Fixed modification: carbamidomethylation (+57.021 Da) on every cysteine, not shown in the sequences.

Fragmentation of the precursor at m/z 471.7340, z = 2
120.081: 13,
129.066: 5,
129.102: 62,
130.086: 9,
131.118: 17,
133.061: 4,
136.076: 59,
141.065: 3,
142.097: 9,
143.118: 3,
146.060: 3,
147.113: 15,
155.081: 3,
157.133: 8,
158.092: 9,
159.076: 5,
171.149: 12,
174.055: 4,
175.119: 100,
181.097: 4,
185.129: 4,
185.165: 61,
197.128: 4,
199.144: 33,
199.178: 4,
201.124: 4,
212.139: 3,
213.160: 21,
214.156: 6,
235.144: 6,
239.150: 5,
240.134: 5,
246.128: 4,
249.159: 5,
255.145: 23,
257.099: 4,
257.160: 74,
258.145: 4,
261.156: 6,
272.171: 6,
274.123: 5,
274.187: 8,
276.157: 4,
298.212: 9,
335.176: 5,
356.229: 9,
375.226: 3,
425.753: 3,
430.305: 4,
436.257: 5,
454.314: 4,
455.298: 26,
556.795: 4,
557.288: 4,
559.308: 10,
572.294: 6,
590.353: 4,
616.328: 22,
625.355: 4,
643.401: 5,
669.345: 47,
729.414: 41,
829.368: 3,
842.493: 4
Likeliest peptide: ICPGWGPR
Probability: 98%
Competing matches: n/a
Modifications: only the fixed ones | Formula: C42H63N13O10S | Calculated mass: 941.4542 Da | Mass error: -0.8 ppm | Intensity explained: 24% | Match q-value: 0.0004 | Protein's organism: Fervidobacterium pennivorans
Explained peaks: 158.092 = y1-NH3 | 175.119 = y1 | 246.128 = a2 | 255.145 = y2-NH3 | 272.171 = y2 | 274.123 = b2 | 335.176 = y6++ | 572.294 = y5 | 669.345 = y6 | 829.368 = y7
Looks chimeric with: VILGPSVEK (2+, m/z 471.29): 147.113 = y1 | 213.160 = b2 | 276.157 = y2 | 375.226 = y3 | 559.308 = y5 | 616.328 = y6 | 729.414 = y7 | 842.493 = y8

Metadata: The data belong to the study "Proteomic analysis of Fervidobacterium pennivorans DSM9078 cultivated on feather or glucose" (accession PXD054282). The origin of the sample is Fervidobacterium pennivorans DSM 9078. The sample: strain: DSM 9078; genome: CP003260. Proteins were digested with trypsin. The instrument was Orbitrap Exploris 480.